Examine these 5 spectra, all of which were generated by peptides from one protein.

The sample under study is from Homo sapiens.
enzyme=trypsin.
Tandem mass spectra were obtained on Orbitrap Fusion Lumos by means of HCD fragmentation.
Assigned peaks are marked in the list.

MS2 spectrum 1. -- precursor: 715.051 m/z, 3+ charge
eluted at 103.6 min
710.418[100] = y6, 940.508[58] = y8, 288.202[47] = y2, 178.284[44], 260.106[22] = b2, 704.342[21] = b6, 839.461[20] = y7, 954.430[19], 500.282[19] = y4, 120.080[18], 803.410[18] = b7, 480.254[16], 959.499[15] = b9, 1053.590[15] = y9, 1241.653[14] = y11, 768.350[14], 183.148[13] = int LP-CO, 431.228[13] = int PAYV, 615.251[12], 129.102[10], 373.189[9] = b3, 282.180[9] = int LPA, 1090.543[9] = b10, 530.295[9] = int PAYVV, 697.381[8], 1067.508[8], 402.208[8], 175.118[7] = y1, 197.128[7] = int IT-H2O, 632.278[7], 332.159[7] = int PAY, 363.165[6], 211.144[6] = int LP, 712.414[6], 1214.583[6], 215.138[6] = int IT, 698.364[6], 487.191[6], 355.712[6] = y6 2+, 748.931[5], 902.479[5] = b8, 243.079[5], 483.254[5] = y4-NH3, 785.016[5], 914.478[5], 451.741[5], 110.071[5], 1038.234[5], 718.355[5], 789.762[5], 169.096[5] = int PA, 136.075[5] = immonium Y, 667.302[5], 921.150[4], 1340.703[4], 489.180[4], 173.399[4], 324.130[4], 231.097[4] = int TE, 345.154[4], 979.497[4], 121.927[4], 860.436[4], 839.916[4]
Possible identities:
1. VC(cam)LPAYVVGMITEPIPDIR [confident]

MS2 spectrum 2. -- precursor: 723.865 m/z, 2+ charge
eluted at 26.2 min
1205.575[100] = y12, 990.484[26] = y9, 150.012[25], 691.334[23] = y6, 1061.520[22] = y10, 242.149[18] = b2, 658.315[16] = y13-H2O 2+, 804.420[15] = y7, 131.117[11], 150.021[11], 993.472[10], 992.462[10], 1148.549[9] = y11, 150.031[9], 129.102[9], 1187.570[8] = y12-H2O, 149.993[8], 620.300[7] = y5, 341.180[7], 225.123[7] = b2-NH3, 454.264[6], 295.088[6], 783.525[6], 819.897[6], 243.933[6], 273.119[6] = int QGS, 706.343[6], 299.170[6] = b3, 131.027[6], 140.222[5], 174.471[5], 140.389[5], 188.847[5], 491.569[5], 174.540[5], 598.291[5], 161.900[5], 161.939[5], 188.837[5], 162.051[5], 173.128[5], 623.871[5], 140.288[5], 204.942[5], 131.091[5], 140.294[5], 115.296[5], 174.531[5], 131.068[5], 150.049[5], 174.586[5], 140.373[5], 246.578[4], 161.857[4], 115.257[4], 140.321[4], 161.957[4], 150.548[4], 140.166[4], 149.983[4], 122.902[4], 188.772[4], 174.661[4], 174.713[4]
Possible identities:
1. IQGSAGEIATSQER [confident]

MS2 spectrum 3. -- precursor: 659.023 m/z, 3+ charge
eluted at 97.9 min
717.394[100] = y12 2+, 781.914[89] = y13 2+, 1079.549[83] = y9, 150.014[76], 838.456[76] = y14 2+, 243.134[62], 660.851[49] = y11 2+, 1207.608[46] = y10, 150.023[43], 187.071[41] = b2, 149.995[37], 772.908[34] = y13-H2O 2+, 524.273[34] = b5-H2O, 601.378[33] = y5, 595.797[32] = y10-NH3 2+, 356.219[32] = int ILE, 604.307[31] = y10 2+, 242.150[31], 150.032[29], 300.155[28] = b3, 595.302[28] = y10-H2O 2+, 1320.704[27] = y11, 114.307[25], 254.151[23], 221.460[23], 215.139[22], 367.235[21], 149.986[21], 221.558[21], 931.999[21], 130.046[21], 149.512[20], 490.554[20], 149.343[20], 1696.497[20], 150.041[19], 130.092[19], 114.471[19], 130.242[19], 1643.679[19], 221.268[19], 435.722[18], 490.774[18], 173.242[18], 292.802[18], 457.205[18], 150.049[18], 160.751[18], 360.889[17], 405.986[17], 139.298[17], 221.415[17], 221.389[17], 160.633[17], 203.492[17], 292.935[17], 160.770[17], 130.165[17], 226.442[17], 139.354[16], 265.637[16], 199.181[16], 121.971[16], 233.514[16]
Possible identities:
1. EGILELLQSFEDQGLRK [confident]

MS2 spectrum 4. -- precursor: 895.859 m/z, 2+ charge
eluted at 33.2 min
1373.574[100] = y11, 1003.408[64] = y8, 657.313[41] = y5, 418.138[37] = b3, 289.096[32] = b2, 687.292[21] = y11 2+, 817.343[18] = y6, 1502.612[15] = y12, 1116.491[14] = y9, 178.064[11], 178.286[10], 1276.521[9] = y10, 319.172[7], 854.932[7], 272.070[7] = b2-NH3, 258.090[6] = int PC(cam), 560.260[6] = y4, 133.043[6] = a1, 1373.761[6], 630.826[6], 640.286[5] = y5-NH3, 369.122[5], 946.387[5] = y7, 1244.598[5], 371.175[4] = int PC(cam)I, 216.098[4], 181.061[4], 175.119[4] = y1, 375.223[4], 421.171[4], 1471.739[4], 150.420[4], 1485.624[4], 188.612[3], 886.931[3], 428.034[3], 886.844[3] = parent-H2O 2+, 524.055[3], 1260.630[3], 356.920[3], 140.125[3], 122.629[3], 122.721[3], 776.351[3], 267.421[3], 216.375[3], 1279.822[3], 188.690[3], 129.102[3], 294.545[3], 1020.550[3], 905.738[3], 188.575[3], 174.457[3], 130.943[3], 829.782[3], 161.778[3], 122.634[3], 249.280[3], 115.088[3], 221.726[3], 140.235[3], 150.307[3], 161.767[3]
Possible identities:
1. C(cam)QEPC(cam)IGEC(cam)PPC(cam)QR [confident]

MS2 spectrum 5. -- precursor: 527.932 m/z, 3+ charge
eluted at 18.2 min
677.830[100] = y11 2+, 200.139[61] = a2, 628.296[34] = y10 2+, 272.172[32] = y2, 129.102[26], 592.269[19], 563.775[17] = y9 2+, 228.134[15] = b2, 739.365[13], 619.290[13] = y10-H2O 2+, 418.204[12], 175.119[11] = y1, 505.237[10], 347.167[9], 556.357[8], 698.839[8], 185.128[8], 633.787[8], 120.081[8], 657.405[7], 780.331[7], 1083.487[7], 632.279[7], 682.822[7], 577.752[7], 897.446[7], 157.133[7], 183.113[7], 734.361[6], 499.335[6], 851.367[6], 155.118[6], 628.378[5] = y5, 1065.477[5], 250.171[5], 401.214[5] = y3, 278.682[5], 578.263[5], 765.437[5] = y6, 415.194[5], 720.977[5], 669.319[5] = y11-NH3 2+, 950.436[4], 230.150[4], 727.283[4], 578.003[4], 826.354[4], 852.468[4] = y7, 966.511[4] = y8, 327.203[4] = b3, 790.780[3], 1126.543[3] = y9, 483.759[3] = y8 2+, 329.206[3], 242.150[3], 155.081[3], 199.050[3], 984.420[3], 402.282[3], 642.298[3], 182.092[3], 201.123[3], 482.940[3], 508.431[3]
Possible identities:
1. NIVEC(cam)NSHVKEPR [confident]

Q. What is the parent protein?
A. NFX1-type zinc finger-containing protein 1 (ZNFX1, Q9P2E3).